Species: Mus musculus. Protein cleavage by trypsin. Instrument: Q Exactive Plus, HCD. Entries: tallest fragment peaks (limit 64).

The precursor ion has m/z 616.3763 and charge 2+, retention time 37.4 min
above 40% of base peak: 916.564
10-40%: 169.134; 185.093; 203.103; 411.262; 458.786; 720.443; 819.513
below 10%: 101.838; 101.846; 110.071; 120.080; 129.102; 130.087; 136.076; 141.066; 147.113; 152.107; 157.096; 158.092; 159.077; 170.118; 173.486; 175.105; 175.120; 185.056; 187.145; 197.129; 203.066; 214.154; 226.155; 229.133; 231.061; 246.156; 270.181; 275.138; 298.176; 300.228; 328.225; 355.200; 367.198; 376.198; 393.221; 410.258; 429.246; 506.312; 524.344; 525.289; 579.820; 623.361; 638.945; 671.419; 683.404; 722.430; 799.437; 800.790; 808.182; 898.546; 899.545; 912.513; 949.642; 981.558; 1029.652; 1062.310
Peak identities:
175.120 y1
246.156 y2
393.221 y3
506.312 y4
720.443 y5
819.513 y6
410.258 y6^2+
916.564 y7
458.786 y7^2+
1029.652 y8
203.103 b2
158.092 y1-NH3
229.133 y2-NH3
376.198 y3-NH3
899.545 y7-NH3
185.093 b2-H2O
298.176 b3-H2O
411.262 b7-H2O^2+
175.105 a2
169.134 int PV-CO
197.129 int PV
300.228 int K(+86.04)L-CO
328.225 int K(+86.04)L
524.344 int IPVK(+86.04)
671.419 int PVK(+86.04)LF
120.080 imm F
Sequences that fit:
- TTIPVK(+86.04)LFAR - strong
Formula: C58H98N14O15
Theoretical neutral mass: 1230.7336 Da
Mass error: +3.6 ppm
Explained intensity: 76%
Cleavages seen: 8 of 9
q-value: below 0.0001
Protein's organism: Mus musculus
Stretches of unproven order: none